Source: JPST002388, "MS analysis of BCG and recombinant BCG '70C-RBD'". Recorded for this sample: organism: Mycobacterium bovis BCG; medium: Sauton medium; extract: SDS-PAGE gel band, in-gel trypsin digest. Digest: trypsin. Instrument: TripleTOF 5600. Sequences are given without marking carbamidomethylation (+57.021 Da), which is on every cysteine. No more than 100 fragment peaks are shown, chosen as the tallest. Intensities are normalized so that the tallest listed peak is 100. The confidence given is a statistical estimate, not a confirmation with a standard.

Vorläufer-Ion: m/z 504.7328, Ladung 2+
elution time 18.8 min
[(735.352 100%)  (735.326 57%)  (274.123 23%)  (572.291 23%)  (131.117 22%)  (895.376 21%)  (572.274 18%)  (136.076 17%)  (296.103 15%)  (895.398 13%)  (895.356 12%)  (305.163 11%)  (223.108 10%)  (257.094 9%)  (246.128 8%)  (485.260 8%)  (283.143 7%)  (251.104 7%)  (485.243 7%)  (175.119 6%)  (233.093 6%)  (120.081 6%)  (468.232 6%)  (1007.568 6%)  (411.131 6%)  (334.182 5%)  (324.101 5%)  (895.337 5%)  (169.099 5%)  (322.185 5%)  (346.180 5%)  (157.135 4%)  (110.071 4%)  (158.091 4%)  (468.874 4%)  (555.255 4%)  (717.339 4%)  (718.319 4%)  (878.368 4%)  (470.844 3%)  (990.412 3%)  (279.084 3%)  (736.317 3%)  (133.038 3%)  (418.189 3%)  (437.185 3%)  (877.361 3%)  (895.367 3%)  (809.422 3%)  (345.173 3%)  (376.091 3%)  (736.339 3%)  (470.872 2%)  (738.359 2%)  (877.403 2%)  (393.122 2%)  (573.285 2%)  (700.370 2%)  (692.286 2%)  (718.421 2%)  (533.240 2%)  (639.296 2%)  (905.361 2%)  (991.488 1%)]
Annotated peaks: 175.119 y1 +R | 322.185 y2 +F | 485.243 y3 +Y | 572.291 y4 +S | 735.352 y5 +Y | 895.376 y6 +C | 274.123 b2 +LC | 437.185 b3 +Y | 158.091 y1-NH3 | 305.163 y2-NH3 | 468.232 y3-NH3 | 555.255 y4-NH3 | 717.339 y5-H2O | 718.319 y5-NH3 | 877.361 y6-H2O | 878.368 y6-NH3 | 246.128 a2 | 223.108 int YS-CO | 233.093 int YS-H2O | 251.104 int YS | 296.103 int CY-CO | 324.101 int CY | 393.122 int CYS-H2O | 411.131 int CYS | 120.081 Imm-F | 136.076 Imm-Y | 573.285 y4 isotope
Possible identities:
* LCYSYFR - firm
Mods: only the fixed ones; Elemental formula: C47H65N11O12S; Monoisotopic mass: 1007.4535 Da; Precursor error: -2.4 ppm; Backbone bonds with an ion: 6 of 6; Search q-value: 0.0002; Observed mass: 1007.451 Da